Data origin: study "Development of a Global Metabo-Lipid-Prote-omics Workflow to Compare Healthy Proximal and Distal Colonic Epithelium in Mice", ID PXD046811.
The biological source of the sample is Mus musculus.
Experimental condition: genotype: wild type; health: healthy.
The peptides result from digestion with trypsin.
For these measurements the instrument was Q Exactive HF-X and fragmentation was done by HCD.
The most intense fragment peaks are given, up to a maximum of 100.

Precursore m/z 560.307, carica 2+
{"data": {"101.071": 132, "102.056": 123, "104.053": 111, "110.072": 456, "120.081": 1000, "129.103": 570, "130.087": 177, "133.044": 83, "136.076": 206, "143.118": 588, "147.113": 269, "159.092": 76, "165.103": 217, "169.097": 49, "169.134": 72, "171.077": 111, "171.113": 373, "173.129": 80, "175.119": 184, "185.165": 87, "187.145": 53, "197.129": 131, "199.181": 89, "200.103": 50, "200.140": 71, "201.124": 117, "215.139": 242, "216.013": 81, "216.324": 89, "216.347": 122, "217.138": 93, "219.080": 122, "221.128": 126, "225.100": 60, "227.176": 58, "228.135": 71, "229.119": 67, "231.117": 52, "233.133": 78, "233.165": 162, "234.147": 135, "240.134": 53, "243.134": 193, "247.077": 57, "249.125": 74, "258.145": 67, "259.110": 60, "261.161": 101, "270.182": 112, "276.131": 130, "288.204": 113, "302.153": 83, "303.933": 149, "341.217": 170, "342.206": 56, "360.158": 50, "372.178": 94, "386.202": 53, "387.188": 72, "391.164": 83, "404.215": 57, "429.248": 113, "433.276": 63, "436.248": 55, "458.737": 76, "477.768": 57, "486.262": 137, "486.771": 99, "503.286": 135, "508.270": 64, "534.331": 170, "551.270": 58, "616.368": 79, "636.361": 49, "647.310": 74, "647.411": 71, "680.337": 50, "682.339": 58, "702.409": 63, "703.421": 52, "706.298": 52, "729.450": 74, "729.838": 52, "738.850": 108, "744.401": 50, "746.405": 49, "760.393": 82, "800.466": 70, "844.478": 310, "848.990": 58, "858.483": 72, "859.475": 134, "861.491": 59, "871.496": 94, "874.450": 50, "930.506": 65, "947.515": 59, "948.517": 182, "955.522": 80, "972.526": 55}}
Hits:
1. FQDLLVQEK (prob. 99%)
PTMs: none; Calculated mass: 1118.5972 Da; Share of listed intensity explained: 33%; Bonds covered: 7 of 8; Residues the ladder does not order: Q7-E8
Labelled peaks: 147.113 -> y1; 404.215 -> y3; 503.286 -> y4; 616.368 -> y5; 729.450 -> y6; 844.478 -> y7; 972.526 -> y8; 486.771 -> y8(2+); 276.131 -> b2; 391.164 -> b3; 129.103 -> y1-H2O; 130.087 -> y1-NH3; 258.145 -> y2-H2O; 386.202 -> y3-H2O; 387.188 -> y3-NH3; 486.262 -> y4-NH3; 955.522 -> y8-NH3; 477.768 -> y8-H2O(2+); 259.110 -> b2-NH3; 341.217 -> int(LVQ); 101.071 -> immonium Q; 102.056 -> immonium E; 120.081 -> immonium F